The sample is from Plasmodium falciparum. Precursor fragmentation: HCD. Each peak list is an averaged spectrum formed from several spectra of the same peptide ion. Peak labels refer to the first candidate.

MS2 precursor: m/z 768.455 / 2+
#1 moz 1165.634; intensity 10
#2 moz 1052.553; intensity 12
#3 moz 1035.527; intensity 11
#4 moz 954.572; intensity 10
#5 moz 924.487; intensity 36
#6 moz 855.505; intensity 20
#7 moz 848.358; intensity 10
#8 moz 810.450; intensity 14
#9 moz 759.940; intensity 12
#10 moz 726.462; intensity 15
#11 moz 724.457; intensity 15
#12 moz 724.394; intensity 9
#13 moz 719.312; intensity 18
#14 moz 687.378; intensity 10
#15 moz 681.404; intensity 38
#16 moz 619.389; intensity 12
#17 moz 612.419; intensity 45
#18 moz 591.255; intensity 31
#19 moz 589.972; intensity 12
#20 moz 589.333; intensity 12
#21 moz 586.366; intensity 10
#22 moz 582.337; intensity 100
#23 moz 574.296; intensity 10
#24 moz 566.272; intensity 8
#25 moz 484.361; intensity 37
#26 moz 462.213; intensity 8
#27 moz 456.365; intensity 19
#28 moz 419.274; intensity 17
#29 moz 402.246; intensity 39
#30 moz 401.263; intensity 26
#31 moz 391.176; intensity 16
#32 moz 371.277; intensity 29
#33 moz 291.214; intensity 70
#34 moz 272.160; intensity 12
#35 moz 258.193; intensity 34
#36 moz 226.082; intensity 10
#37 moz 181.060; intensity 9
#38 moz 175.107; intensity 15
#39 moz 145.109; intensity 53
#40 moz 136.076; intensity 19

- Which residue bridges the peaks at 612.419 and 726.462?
  The step is 114.043; asparagine (N) has residue mass 114.043 and matches it.

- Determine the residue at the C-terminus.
  Lysine [K].

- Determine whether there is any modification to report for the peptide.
  Modified: yes (an iTRAQ 4-plex tag on the N-terminus and an iTRAQ 4-plex tag on K10).

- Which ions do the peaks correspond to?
  y1 291.214; y2 419.274; y3 582.337; y4 681.404; y5 810.450; y6 924.487; y7 1052.553; y8 1165.634; b1 258.193; b2 371.277; b3 484.361; b4 612.419; b5 726.462; b6 855.505; b7 954.572; y2-H2O 401.263; y2-NH3 402.246; y7-NH3 1035.527; a3 456.365; parent-NH3²⁺ 759.940; imm Y 136.076; tag ion 145.109

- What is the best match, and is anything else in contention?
  1. (+144.10)-LIIQNEVYQK(+144.10) (99%)

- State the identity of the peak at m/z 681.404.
  The peak at m/z 681.404 is assigned to y4, which represents the last 4 residues (VYQK), charge 1+.